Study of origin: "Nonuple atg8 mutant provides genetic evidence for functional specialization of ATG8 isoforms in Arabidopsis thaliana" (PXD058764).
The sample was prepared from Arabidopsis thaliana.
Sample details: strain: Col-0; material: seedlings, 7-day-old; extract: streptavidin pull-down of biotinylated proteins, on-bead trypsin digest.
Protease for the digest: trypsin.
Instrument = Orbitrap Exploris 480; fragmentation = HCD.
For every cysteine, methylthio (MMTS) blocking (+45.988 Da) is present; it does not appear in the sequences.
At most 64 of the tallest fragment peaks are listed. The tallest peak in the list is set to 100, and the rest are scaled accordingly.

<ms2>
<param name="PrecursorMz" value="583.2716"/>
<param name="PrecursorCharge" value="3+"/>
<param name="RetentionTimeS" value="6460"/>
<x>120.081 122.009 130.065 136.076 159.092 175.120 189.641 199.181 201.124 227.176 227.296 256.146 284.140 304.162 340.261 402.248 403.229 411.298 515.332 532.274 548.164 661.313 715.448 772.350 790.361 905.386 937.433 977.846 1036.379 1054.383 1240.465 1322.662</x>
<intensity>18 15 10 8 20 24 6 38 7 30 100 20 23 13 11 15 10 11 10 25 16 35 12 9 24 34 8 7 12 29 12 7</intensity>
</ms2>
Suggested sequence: LILAPWCDEEEVER
Assignment confidence: 0.99
Mods: only the fixed ones | Calculated mass: 1746.7957 Da | Mass error: -1.6 ppm | Explained intensity: 64% | Cleavages seen: 12 of 13 | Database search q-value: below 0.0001 | Stretches of unproven order: none
Interpreted peaks:
m/z 159.09: W immonium
m/z 175.12: y1
m/z 199.18: a2
m/z 227.18: b2
m/z 256.15: internal PW-CO
m/z 284.14: internal PW
m/z 304.16: y2
m/z 340.26: b3
m/z 403.23: y3
m/z 411.30: b4
m/z 532.27: y4
m/z 548.16: internal PWCD
m/z 661.31: y5
m/z 772.35: y6-H2O
m/z 790.36: y6
m/z 905.39: y7
m/z 1036.38: y8-H2O
m/z 1054.38: y8
m/z 1240.47: y9